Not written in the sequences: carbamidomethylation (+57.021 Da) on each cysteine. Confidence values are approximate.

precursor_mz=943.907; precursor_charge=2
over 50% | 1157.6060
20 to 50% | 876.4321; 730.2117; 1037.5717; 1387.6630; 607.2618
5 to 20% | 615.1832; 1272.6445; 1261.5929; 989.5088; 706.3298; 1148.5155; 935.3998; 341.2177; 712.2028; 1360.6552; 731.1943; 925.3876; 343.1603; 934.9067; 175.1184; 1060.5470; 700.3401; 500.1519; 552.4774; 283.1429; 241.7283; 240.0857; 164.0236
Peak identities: y1 at 175.1184, b4 at 500.1519, y5 at 607.2618, b5 at 615.1832, y6 at 706.3298, b6-H2O at 712.2028, b6 at 730.2117, y8 at 876.4321, precursor-H2O^2 at 934.9067, precursor-NH3^2 at 935.3998, y9 at 989.5088, y10 at 1060.5470, y11 at 1157.6060, y12 at 1272.6445, y13 at 1387.6630
Proposed sequence: CDSHDDPALGLVSGQCR [99%]
Mods: only the fixed ones | Elemental formula: C74H119N25O29S2 | Calculated mass: 1885.8047 Da | Share of listed intensity explained: 70% | Backbone bonds with an ion: 9 of 16 | Protein match: Laminin subunit beta-2 (LAMB2, P55268) | Protein positions: 423-439 | Neutral mass: 1885.799 Da

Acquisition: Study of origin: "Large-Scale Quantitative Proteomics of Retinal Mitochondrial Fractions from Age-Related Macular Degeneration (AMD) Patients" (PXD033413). The sample originates from Homo sapiens. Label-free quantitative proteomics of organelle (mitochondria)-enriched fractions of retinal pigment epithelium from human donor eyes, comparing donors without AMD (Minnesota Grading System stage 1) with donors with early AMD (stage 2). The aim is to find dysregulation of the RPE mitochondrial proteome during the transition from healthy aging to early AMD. Conditions of this sample: material: retinal pigment epithelium, organelle-enriched fraction; clinical group: early AMD (Minnesota Grading System stage 2). Digest: trypsin. Data acquired on Orbitrap Fusion Lumos.